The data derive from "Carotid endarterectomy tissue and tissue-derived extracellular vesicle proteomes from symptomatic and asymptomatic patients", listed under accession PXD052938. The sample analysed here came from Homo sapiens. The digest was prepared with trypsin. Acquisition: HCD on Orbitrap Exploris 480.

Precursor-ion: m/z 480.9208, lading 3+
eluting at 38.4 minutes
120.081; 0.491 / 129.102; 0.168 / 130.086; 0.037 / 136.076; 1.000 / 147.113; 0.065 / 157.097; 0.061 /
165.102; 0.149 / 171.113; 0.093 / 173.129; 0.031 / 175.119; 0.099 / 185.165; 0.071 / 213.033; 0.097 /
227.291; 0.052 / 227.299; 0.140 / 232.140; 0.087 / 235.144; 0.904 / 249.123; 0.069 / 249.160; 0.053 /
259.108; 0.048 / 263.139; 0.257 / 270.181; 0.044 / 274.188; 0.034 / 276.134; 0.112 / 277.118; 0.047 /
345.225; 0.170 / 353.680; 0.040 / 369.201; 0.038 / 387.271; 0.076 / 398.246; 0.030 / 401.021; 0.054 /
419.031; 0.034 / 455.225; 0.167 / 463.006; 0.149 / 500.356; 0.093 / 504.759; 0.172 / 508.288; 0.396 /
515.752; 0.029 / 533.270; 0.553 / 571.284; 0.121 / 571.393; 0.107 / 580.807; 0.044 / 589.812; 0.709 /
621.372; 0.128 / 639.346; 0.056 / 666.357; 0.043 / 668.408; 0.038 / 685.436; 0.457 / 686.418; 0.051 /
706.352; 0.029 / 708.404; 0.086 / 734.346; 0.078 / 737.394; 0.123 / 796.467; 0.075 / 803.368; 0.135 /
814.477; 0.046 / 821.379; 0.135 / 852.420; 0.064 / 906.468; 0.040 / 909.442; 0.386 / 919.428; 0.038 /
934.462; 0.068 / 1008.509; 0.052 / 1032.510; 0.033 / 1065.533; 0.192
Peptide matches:
1) YVIGVGDAFRSEK (almost certain)
Modified residues: none | Molecular formula: C65H101N17O20 | Calculated mass: 1439.7409 Da | Mass error: -0.2 ppm | Cleavages seen: 9 of 12 | Species: Homo sapiens
Marked peaks: 136.076: imm(Y); 235.144: a2; 589.812: y11(2+); 533.270: y10(2+); 120.081: imm(F); 909.442: y8; 263.139: b2; 1065.533: y10; 504.759: y9(2+); 129.102: y1-H2O; 455.225: y8(2+); 737.394: y6; 171.113: int(IG); 147.113: y1; 852.420: y7; 157.097: int(GV); 639.346: y12(2+); 1008.509: y9; 270.181: int(VIG); 580.807: y11-H2O(2+); 666.357: y5; 369.201: y6(2+); 130.086: y1-NH3
Probable co-eluting peptide: FQNALLVR, charge 2, m/z 480.79; its peaks: 175.119: y1; 274.188: y2; 276.134: b2; 387.271: y3; 500.356: y4; 571.393: y5; 685.436: y6